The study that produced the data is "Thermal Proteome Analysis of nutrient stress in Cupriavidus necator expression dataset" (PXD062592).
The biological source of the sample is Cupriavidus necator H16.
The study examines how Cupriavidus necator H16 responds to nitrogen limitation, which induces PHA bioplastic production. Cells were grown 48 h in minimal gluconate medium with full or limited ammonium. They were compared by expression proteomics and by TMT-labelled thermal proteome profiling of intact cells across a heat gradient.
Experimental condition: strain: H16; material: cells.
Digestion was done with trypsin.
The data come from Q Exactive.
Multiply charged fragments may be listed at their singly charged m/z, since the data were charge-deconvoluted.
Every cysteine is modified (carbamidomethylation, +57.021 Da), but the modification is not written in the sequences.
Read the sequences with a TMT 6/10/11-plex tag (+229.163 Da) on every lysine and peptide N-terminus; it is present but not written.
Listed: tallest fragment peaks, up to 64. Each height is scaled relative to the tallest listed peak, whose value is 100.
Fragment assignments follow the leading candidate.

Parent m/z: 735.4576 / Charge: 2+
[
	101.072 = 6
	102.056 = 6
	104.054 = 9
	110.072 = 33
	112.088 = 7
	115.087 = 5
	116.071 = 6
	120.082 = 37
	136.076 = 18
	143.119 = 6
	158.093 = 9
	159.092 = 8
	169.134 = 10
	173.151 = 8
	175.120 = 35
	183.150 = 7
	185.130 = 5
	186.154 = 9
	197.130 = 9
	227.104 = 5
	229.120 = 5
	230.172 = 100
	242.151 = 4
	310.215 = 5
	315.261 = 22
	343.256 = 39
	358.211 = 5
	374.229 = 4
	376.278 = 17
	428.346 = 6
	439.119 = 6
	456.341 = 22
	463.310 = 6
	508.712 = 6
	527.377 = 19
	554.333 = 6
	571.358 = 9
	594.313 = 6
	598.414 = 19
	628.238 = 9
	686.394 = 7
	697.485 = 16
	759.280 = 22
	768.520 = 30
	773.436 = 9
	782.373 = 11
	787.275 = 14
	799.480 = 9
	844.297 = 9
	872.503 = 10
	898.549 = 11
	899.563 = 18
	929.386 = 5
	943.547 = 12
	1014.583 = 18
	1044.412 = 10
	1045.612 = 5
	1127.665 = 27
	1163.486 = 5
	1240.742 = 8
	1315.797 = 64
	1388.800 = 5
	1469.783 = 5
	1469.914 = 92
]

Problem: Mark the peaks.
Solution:
mz,ion
104.054,Imm-M
112.088,Imm-R-NH3
158.093,y1-NH3
175.120,y1
230.172,cleaved tag
242.151,int. AAV
310.215,int. PVL
315.261,a1
343.256,b1
358.211,y3-NH3
428.346,a2
456.341,b2
527.377,b3
554.333,y5-NH3
571.358,y5
598.414,b4
697.485,b5
768.520,b6
773.436,y7
872.503,y8
899.563,b7
943.547,y9
1014.583,y10
1127.665,y11
1469.914,parent

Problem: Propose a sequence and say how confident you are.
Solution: {"LLAAVAMPVLSR": "99%"}

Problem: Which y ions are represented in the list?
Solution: y1, y5, y7, y8, y9, y10 and y11.

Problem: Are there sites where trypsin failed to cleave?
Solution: No.

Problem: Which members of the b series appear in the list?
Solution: b1, b2, b3, b4, b5, b6 and b7.

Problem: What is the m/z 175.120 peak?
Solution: The peak at m/z 175.120 comes from y1, that is, the last residue (R), charge 1+.